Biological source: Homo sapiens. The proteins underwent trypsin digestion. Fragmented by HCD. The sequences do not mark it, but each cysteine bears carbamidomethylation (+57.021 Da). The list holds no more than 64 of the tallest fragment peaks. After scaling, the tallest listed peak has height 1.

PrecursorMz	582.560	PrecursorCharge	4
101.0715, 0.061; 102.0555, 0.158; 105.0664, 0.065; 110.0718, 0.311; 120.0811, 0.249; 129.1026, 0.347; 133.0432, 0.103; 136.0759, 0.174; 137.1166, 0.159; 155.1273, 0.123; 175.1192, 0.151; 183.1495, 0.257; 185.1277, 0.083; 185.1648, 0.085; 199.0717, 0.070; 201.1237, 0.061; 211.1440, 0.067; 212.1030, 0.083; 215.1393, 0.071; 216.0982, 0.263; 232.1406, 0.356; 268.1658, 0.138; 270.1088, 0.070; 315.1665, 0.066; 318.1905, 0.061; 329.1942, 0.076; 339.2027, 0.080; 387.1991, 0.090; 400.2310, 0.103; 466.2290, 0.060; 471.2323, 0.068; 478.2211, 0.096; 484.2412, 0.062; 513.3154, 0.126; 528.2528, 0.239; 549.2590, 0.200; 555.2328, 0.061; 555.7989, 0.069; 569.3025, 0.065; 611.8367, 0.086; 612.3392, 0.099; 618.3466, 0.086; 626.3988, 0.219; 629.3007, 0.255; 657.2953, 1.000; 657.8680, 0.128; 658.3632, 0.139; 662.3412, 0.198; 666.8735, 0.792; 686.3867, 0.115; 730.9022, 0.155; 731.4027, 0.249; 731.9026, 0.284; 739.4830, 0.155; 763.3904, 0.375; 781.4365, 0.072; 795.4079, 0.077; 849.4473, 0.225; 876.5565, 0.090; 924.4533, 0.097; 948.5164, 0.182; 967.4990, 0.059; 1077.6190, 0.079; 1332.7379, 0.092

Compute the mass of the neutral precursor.
Computed: 2326.211 Da. Method: (m/z − 1.00728) × 4.

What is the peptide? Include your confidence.
REANGEPIGAPGTSNHLLLAGPR, firm

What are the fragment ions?
y1 175.12, y3 329.19, y4 400.23, y5 513.32, y6 626.40, y7 739.48, y10 1077.62, y12++ 618.35, y13 1332.74, y13++ 666.87, y15++ 730.90, b4 471.23, b5 528.25, b6 657.30, b9 924.45, y13-H2O++ 657.87, y13-NH3++ 658.36, a6 629.30, PIG internal 268.17, PIGA internal 339.20, E immonium 102.06, H immonium 110.07, y15++ 13C 731.40, y15++ 13C2 731.90

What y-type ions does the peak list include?
y1, y3, y4, y5, y6, y7, y10, y12, y13 and y15.

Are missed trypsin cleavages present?
1; cleavage was missed after R1.

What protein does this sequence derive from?
Histone-lysine N-methyltransferase 2D (KMT2D, O14686), residues 4433 to 4455.

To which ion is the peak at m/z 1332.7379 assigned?
Assignment for m/z 1332.7379: y13, i.e. the last 13 residues (PGTSNHLLLAGPR), charge 1+.